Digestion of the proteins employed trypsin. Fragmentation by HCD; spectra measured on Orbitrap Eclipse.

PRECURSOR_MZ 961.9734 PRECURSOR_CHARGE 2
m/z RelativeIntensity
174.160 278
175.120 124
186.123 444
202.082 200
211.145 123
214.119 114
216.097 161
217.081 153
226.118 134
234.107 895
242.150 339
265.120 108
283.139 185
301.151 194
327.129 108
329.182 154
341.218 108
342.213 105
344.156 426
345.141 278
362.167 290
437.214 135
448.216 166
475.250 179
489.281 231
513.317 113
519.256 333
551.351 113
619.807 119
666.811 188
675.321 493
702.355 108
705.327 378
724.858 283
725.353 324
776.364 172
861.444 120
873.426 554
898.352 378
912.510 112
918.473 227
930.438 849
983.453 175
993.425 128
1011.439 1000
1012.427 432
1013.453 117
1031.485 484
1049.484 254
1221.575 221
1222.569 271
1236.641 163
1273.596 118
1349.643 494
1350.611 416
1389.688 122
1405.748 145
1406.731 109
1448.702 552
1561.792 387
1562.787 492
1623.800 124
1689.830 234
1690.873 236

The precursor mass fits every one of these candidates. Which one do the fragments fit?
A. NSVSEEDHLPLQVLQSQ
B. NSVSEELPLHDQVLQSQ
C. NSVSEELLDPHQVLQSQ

A
Matched b and y ions per candidate: 17 for A, 14 for B and 14 for C.

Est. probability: 99%
Peak assignments: 234.107 (y2), 362.167 (y3), 475.250 (y4), 912.510 (y8), 1406.731 (y12), 861.444 (y15^2), 202.082 (b2), 301.151 (b3), 898.352 (b8), 1011.439 (b9), 1221.575 (b11), 1349.643 (b12), 675.321 (b12^2), 1448.702 (b13), 724.858 (b13^2), 1561.792 (b14), 1689.830 (b15), 216.097 (y2-H2O), 217.081 (y2-NH3), 344.156 (y3-H2O), 345.141 (y3-NH3), 1389.688 (y12-NH3), 283.139 (b3-H2O), 993.425 (b9-H2O), 666.811 (b12-NH3^2), 211.145 (internal-LP), 242.150 (internal-LQ), 329.182 (internal-LQS), 341.218 (internal-LQV), 725.353 (b13^2+i), 1222.569 (b11+i), 1562.787 (b14+i)